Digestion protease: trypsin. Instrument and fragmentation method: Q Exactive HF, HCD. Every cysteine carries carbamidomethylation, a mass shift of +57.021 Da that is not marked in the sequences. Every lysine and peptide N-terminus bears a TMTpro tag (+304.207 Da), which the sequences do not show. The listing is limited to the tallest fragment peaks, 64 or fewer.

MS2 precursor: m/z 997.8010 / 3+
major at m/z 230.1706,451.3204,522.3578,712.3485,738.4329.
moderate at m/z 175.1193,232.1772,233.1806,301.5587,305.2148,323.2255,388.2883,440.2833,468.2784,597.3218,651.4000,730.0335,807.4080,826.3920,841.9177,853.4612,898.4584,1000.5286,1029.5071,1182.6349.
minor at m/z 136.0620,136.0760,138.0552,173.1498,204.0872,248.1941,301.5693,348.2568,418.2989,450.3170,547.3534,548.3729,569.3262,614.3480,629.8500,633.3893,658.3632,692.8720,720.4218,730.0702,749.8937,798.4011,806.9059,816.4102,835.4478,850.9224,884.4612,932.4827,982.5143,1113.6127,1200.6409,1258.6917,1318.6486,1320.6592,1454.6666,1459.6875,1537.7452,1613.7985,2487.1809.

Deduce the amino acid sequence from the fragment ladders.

The precursor has m/z 997.8010 and charge 3+, which gives a neutral mass of 2990.381 Da.

y series, C-terminal residue first, counted from water plus a proton (19.018):
y1 451.3204: +432.3026 = K(+304.21)
y2 522.3578: +71.0374 = A
y3 651.4000: +129.0422 = E
y4 738.4329: +87.0329 = S
y5 853.4612: +115.0283 = D
y6 1000.5286: +147.0674 = F
y7 1113.6127: +113.0841 = L/I
Final y -> MH+: 1877.78 = a gap (residues unknown)

From a start of one proton (1.007), the b ions read from the N-terminal end:
b1 468.2784: +467.2711 = Y with the terminal +304.21
b2 597.3218: +129.0434 = E
b3 712.3485: +115.0267 = D
b4 826.3920: +114.0435 = N
b5 1258.6917: +432.2997 = K(+304.21)

Across the two ladders, b 1258.6917 to the complement of y 1113.6127: 620.09 = a gap (residues unknown)

Reading, N- to C-terminus: YEDNK<gap 620.09>LFDSEAK (unresolved stretches are given as masses). Mass does not tell L from I, so L stands for either.

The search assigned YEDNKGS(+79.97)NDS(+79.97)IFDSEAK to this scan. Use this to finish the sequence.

620.09 Da is GS(+79.97)NDS(+79.97), whose residues add up to 620.088.
Total: 2990.377 Da calculated, 2990.381 Da from the precursor.

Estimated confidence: 0.99
Identified fragments:
imm(Y): 136.0760
cleaved tag: 305.2148
a1: 440.2833
y1: 451.3204
b1: 468.2784
y2: 522.3578
internal NK: 547.3534
a2: 569.3262
b2: 597.3218
b5^2+: 629.8500
y3-18: 633.3893
y3: 651.4000
b6^2+: 658.3632
b7-98^2+: 692.8720
b3: 712.3485
y4-18: 720.4218
y4: 738.4329
b8-98^2+: 749.8937
a4: 798.4011
b9-98^2+: 807.4080
b4: 826.3920
y5-18: 835.4478
y5: 853.4612
y6-18: 982.5143
y6: 1000.5286
y7: 1113.6127
y8-98: 1182.6349
b5: 1258.6917
b9-98: 1613.7985